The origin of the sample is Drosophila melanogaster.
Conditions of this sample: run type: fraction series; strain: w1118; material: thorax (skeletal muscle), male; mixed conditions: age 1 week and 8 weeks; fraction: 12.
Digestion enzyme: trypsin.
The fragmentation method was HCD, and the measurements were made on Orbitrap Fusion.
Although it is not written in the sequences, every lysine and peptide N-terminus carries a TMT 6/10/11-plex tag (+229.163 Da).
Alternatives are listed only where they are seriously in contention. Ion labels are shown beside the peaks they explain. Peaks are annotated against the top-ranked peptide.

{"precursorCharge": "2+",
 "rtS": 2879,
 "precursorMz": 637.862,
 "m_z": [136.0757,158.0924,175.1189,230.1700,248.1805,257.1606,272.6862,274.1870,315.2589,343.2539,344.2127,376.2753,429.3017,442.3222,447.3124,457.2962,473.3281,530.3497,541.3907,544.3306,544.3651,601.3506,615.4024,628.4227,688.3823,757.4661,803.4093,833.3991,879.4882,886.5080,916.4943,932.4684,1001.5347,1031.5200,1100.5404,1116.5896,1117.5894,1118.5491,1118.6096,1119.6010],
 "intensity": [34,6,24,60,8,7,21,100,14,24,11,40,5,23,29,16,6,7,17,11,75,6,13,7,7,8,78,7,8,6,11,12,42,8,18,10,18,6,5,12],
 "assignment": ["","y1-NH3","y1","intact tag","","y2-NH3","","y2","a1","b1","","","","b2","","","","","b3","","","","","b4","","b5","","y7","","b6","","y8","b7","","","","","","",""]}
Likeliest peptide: LVVSEEDVR (99%)
Modifications: only the fixed ones
Chemical formula: C52[13C]4H96N13[15N]O19
Backbone bonds with an ion: 8 of 8
From protein: Inactive selenide, water dikinase-like protein (Sps1, O18373)
Location: 248-256
Residues the ladder does not order: none